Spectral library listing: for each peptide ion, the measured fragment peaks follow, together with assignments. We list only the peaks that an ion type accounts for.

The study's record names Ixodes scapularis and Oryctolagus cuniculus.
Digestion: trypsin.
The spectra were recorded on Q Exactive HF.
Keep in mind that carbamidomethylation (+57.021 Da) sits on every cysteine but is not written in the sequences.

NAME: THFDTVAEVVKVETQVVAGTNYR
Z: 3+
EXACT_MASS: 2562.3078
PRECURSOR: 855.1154
211.121  6 <a2>; 221.105  7 <b2-H2O>; 228.172  8 <internal VK>; 239.115  100 <b2>; 300.158  7 <internal VAE>; 338.185  5 <y2>
368.173  5 <b3-H2O>; 386.185  33 <b3>; 399.228  6 <internal VAEV>; 452.227  5 <y3>; 501.211  13 <b4>; 553.275  6 <y4>
584.249  8 <b5-H2O>; 602.260  9 <b5>; 610.299  50 <y5>; 663.861  5 <b12^2+>; 681.336  63 <y6>; 683.321  22 <b6-H2O>
701.330  20 <b6>; 732.899  11 <y13^2+>; 754.356  5 <b7-H2O>; 772.369  16 <b7>; 780.406  82 <y7>; 879.475  45 <y8>
901.411  32 <b8>; 932.010  8 <y17^2+>; 982.462  7 <b9-H2O>; 989.526  5 <y9-H2O>; 990.510  6 <y9-NH3>; 1000.481  38 <b9>
1007.536  29 <y9>; 1032.071  7 <y19^2+>; 1081.546  9 <b10-H2O>; 1089.588  19 <y20^2+>; 1099.551  39 <b10>; 1108.583  46 <y10>
1163.117  37 <y21^2+>; 1219.621  8 <y11-H2O>; 1220.607  5 <y11-NH3>; 1237.626  59 <y11>; 1336.694  51 <y12>; 1464.793  25 <y13>
1563.861  15 <y14>
How sure: 99%

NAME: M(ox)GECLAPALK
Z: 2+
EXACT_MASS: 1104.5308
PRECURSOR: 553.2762
84.045  35 <imm(E-H2O)>; 84.082  57 <imm(K-NH3)>; 86.097  100 <imm(L/I)>; 102.056  23 <imm(E)>; 129.103  64 <y1-H2O>; 130.087  31 <y1-NH3>
141.067  30 <b2-CH4SO>; 147.114  39 <y1>; 177.070  16 <a2>; 205.066  39 <b2>; 260.199  19 <y2>; 270.110  18 <b3-CH4SO>
316.098  8 <b3-H2O>; 334.109  29 <b3>; 428.290  91 <y4>; 499.327  50 <y5>; 521.279  9 <p-CH4SO^2+>; 612.409  20 <y6>
772.443  32 <y7>
How sure: 99%

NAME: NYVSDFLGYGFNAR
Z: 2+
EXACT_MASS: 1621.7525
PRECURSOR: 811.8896
120.082  33 <imm(F)>; 136.077  50 <imm(Y)>; 169.098  3 <internal VS-H2O>; 175.120  13 <y1>; 187.109  4 <internal VS>; 205.098  4 <internal GF>
246.157  6 <y2>; 250.120  100 <a2>; 261.089  9 <b2-NH3>; 278.115  53 <b2>; 319.142  17 <internal GFN>; 350.136  2 <internal SDF>
359.175  13 <b3-H2O>; 360.158  13 <b3-NH3>; 360.201  4 <y3>; 377.185  55 <b3>; 507.270  8 <y4>; 564.293  37 <y5>
727.358  21 <y6>; 767.355  2 <y7-NH3>; 784.380  94 <y7>; 897.465  38 <y8>; 1044.536  24 <y9>; 1159.557  13 <y10>
1228.580  2 <y11-H2O>; 1246.593  41 <y11>; 1345.659  17 <y12>
How sure: 99%